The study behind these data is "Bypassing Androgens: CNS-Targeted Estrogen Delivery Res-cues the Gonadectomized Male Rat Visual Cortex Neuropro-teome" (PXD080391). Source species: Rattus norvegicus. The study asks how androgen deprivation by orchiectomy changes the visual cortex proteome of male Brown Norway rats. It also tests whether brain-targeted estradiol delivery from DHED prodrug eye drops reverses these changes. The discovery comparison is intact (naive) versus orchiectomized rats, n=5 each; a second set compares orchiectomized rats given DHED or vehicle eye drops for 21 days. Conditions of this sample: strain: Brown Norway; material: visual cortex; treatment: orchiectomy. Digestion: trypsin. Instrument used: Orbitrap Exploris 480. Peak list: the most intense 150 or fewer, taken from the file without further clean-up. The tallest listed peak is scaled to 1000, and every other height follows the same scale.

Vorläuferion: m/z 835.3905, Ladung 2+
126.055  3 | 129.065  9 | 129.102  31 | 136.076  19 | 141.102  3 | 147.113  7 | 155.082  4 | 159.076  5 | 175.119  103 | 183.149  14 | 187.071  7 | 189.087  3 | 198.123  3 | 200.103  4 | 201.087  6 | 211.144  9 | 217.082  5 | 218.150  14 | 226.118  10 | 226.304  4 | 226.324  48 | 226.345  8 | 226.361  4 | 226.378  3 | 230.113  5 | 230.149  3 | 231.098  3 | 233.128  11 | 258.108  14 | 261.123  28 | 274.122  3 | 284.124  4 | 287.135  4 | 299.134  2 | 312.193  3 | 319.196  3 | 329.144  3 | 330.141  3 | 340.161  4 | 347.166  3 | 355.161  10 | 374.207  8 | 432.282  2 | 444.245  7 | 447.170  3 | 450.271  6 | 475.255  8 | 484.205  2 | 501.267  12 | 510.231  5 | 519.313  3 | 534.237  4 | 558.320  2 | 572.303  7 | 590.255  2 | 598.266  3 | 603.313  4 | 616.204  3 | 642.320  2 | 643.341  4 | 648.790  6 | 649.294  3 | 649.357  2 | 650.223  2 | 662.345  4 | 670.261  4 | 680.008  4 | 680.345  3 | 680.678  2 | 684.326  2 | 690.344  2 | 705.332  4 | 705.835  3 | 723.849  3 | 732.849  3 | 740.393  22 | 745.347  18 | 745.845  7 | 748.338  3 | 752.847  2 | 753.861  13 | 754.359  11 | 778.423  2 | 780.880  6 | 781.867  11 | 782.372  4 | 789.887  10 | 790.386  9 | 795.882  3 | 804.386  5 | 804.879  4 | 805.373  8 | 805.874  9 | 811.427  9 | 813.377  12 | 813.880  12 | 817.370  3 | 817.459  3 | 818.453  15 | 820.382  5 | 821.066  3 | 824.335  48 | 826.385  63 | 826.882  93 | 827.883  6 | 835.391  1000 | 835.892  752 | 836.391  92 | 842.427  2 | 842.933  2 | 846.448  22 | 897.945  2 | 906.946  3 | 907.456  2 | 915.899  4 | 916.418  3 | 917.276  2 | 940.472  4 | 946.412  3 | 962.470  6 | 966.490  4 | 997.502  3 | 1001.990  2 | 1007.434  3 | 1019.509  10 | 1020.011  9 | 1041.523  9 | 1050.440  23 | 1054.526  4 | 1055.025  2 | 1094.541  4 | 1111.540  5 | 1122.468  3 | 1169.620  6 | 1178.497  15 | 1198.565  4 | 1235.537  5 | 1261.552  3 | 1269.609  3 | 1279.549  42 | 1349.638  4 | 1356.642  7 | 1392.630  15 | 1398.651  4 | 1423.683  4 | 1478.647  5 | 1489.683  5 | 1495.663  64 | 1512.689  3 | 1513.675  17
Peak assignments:
imm. Y 136.076
internal-PG 155.082
y1 175.119
internal-PI-CO 183.149
internal-PI 211.144
internal-TQ 230.113
a2 233.128
b2 261.123
internal-PIT 312.193
y3-NH3 330.141
y3 347.166
b3 374.207
b4 475.255
y4 510.231
y9²⁺ 534.237
y10²⁺ 598.266
b5 603.313
y11²⁺ 648.790
y11²⁺+i 649.294
internal-PGC[+57.0215]YGD 650.223
y5 670.261
b6 690.344
y12²⁺ 705.332
y12²⁺+i 705.835
y13-NH3²⁺ 745.347
y13-NH3²⁺+i 745.845
b13²⁺ 748.338
y13²⁺ 753.861
y13²⁺+i 754.359
a7 818.453
y7 824.335
precursor-H2O²⁺ 826.385
precursor-NH3²⁺ 826.882
precursor²⁺ 835.391
precursor²⁺+i 835.892
precursor²⁺+2i 836.391
b7 846.448
y9-NH3 1050.440
y10-NH3 1178.497
y11-NH3 1279.549
y12-NH3 1392.630
b13-NH3 1478.647
y13-NH3 1489.683
b13 1495.663
Candidate peptides: {"YPITQSRPGC[+57.0215]YGDR": "99%"}
PTMs: carbamidomethylation on C10
Theoretical neutral mass: 1668.7678 Da
Backbone bonds with an ion: 11 of 13
Source protein: Neurocan core protein (Ncan, P55067)
Protein positions: 217-230
Species: Rattus norvegicus
Neutral mass: 1668.766 Da